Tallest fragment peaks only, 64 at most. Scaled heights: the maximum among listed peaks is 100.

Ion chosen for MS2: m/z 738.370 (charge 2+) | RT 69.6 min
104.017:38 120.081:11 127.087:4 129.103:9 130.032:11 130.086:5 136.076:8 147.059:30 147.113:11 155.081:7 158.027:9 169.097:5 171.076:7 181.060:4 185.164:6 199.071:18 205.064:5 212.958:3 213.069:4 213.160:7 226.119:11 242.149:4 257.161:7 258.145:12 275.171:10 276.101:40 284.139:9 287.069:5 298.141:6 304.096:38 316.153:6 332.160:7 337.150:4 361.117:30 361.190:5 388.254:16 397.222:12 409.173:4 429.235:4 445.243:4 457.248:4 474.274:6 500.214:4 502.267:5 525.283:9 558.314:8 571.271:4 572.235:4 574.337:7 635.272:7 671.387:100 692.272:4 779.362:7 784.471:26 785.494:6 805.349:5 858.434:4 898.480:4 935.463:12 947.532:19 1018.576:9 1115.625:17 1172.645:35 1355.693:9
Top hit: C[+71.0371]EGPAYLPWLQK, confident
Modifications: propionamide on C1
Molecular formula: C69H102N16O18S
Intensity explained: 70%
Protein match: D-aspartate oxidase (DDO, P31228)
Protein positions: 141-152
Residues whose order the peaks leave open: C1-E2
Peak assignments: internal-GP-CO 127.087, y(1)-H2O 129.103, y(1)-NH3 130.086, imm. Y 136.076, a(1) 147.059, y(1) 147.113, internal-GP 155.081, internal-PA 169.097, internal-GPA 226.119, internal-LQ 242.149, y(2)-H2O 257.161, y(2)-NH3 258.145, y(2) 275.171, a(2) 276.101, internal-PW 284.139, b(2) 304.096, internal-PAY 332.160, b(3) 361.117, y(3) 388.254, internal-LPW 397.222, internal-PAYL 445.243, y(7)++ 474.274, internal-PWLQ 525.283, y(9)++ 558.314, y(4) 574.337, y(5) 671.387, b(6) 692.272, y(6) 784.471, b(7) 805.349, y(7) 947.532, y(8) 1018.576, y(9) 1115.625, y(10) 1172.645

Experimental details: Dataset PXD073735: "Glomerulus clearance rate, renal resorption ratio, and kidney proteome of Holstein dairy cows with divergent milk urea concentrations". The biological source of the sample is Bos taurus. Sample details: strain: German Holstein; material: kidney cortex and medulla; medium: total mixed ration, 15% crude protein. Protease for the digest: trypsin. The instrument in this experiment was Q Exactive HF.